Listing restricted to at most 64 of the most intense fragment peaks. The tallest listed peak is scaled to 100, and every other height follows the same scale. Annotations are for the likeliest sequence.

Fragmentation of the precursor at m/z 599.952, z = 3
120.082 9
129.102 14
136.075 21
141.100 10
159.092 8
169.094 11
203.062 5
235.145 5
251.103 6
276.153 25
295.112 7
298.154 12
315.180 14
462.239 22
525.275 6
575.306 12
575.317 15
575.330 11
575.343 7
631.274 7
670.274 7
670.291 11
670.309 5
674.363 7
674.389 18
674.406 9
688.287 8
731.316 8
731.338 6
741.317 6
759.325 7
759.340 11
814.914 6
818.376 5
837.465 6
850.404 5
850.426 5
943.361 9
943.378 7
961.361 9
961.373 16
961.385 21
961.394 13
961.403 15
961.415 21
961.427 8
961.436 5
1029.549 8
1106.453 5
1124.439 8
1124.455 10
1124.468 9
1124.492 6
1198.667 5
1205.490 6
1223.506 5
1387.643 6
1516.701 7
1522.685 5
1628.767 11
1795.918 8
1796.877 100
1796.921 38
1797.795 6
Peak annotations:
276.153 → y(2)+
462.239 → y(3)+
575.317 → y(4)+
674.389 → y(5)+
837.465 → y(6)+
631.274 → b(5)+
688.287 → b(6)+
759.325 → b(7)+
961.385 → b(9)+
1124.455 → b(10)+
1223.506 → b(11)+
1522.685 → b(13)+
670.274 → b(6)-H2O+
741.317 → b(7)-H2O+
943.378 → b(9)-H2O+
1106.453 → b(10)-H2O+
1205.490 → b(11)-H2O+
731.338 → a(7)+
136.075 → immonium Y
159.092 → immonium W
Matches:
- ESREEGASDYVLWKE (99%)
Calculated mass: 1796.8217 Da; Share of listed intensity explained: 29%; Cleavages seen: 8 of 14; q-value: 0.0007; Source protein: Protein GPR108 (GPR108, Q9NPR9); Location: 386-400; Measured neutral mass: 1796.834 Da

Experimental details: The sample was taken from Homo sapiens. Enzyme: none (no digestion step). Data were collected on TripleTOF 5600.